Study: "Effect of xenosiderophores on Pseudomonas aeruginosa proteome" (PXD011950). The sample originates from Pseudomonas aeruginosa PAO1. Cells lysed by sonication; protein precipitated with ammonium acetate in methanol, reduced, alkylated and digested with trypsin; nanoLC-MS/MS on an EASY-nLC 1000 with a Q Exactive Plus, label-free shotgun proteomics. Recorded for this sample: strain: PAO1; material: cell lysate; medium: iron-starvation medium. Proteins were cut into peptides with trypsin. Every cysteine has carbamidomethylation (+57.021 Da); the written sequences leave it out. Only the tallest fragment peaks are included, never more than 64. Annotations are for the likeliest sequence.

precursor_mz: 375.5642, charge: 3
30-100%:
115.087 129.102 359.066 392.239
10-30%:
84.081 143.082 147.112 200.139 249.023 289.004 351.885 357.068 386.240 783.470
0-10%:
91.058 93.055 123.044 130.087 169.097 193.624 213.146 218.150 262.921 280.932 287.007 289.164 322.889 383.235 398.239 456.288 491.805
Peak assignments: y1-H2O (129.10), a2 (115.09), y8^2 (392.24), imm. K-NH3 (84.08), y8 (783.47), y4 (386.24), y1 (147.11), y11^3 (351.89), y2-H2O (200.14), b2 (143.08), int. KPAT (398.24), y1-NH3 (130.09), y8-H2O^2 (383.24), y9^2 (456.29), y10^2 (491.81), y4^2 (193.62), y2 (218.15)
Interpretation: AAAKPATKPAAK, 99%
Elemental formula: C50H89N15O14 | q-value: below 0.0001 | Protein: Polyhydroxyalkanoate synthesis protein PhaF (phaF, Q9HUC3) | Residues: 207-218 | Order taken from the database: P5-K8, P9-A10